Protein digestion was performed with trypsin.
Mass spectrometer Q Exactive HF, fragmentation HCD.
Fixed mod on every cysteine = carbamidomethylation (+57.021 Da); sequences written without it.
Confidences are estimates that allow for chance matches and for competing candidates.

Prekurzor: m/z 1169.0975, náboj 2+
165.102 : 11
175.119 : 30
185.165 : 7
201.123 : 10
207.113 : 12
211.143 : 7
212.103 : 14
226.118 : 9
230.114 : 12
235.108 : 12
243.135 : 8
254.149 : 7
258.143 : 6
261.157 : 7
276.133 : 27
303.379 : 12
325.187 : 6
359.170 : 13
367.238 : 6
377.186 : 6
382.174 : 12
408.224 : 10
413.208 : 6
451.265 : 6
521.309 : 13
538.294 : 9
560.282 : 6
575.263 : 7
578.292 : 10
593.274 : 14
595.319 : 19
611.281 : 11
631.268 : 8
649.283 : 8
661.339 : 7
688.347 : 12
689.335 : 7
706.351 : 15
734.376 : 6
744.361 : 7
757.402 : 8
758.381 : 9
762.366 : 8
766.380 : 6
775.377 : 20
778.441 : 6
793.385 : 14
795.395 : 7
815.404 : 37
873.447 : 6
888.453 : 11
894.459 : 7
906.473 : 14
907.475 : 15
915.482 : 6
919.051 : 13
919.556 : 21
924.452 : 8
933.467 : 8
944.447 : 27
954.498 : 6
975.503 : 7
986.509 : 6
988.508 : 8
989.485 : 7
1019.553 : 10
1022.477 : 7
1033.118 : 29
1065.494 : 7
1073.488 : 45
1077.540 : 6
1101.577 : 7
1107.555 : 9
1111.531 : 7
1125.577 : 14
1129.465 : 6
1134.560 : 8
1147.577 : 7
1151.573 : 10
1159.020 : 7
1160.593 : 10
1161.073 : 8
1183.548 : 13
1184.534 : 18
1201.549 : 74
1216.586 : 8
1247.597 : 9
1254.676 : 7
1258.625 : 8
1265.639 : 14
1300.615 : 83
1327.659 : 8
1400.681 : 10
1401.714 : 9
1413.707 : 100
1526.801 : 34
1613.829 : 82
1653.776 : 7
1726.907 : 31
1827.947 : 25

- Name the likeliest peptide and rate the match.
  SFFQTLSLLVQEEGYGSLYR
Confidence: 99%
Close rivals: none

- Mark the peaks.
  1413.707 y12 | 1300.615 y11 | 1613.829 y14 | 1201.549 y10 | 1073.488 y9 | 815.404 y7 | 1726.907 y15 | 175.119 y1 | 944.447 y8 | 276.133 int. FQ | 1827.947 y16 | 595.319 y5 | 706.351 b6-H2O | 907.475 b8-H2O+i | 793.385 b7-H2O | 906.473 b8-H2O | 593.274 b5-H2O | 1125.577 y19²⁺ | 212.103 int. QT-H2O | 1183.548 y10-H2O | 207.113 a2 | 382.174 b3 | 230.114 int. QT | 235.108 b2 | 611.281 b5 | 578.292 y5-NH3 | 1019.553 b9-H2O | 201.123 int. LS | 538.294 y4 | 758.381 y6 | 258.143 int. GSL | 451.265 y3

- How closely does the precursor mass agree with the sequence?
  Against the calculated m/z of 1169.0917, the error is +5.0 ppm.

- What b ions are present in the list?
  b2, b3 and b5.

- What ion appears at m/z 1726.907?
  m/z 1726.907 is assigned as y15, that is, the last 15 residues (LSLLVQEEGYGSLYR), charge 1+.